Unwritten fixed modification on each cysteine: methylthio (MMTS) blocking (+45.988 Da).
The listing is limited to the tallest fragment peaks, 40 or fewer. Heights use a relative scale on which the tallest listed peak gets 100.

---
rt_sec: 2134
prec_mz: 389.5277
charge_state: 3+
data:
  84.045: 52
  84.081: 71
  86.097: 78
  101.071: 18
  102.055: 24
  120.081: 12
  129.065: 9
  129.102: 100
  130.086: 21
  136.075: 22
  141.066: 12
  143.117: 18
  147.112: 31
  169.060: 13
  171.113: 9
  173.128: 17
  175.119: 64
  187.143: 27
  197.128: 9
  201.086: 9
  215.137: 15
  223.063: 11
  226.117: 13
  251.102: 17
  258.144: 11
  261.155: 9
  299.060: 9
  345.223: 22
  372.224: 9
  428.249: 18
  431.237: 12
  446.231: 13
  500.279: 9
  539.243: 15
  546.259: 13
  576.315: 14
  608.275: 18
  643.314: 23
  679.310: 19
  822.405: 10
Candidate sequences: {"EGAELKDYNK": "probable"}
Modified residues: none
Formula: C50H79N13O19
Calculated monoisotopic mass: 1165.5615 Da
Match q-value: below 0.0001
Source protein: AP-3 complex subunit beta (APL6, P46682)
Protein's organism: Saccharomyces cerevisiae
Ions assigned:
y(1)-H2O 129.102
imm L/I 86.097
imm K-NH3 84.081
imm E-H2O 84.045
y(1) 147.112
a(1) 102.055
imm Y 136.075
y(1)-NH3 130.086
y(4) 539.243
y(7)-H2O++ 446.231
b(2)-H2O 169.060
y(2) 261.155

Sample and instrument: Taxon: Saccharomyces cerevisiae. Yeast grown in YPD to mid-log phase and lysed by cryogrinding with NEM. Lysate was native or urea-denatured, then pulled down with OtUBD or control resin and eluted with glycine pH 2.5. Proteins were MMTS-alkylated, trypsin-digested and analysed by LC-MS/MS on a Q Exactive. Sample conditions: material: whole cell lysate, affinity pulldown eluate; medium: YPD; time: mid-exponential phase. Digestion: trypsin. Analysis was carried out on Q Exactive.